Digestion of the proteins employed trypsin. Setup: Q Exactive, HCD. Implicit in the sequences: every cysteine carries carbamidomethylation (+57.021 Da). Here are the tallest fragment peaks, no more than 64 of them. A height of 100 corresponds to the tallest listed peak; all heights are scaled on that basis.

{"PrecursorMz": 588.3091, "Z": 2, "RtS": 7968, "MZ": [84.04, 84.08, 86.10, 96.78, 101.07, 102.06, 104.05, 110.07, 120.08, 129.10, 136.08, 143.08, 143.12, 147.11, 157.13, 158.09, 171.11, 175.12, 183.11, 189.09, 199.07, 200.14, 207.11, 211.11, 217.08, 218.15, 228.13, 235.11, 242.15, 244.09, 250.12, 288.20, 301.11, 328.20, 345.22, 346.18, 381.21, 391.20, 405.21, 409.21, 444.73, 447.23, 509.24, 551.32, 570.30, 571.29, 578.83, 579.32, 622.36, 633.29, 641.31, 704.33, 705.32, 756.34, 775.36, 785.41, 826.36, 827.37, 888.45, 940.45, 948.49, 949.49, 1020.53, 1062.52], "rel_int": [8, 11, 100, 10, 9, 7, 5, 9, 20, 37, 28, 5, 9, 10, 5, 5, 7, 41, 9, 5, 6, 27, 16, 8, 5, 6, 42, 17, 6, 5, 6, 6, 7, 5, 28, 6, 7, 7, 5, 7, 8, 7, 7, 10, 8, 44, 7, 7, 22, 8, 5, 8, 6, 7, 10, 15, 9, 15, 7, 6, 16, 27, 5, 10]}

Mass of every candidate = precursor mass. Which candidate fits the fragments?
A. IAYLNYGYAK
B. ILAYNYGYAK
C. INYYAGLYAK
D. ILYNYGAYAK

Answer: C, INYYAGLYAK.

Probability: 0.99
Identified fragments: immonium K-NH3 at 84.08; immonium L/I at 86.10; y1-H2O+ at 129.10; immonium Y at 136.08; y1+ at 147.11; a2+ at 200.14; b2-NH3+ at 211.11; y2+ at 218.15; b2+ at 228.13; int(AGL) at 242.15; y3+ at 381.21; b3+ at 391.20; int(YAGL) at 405.21; y6+ at 622.36; y7+ at 785.41; b8-H2O+ at 940.45; y8+ at 948.49; y9+ at 1062.52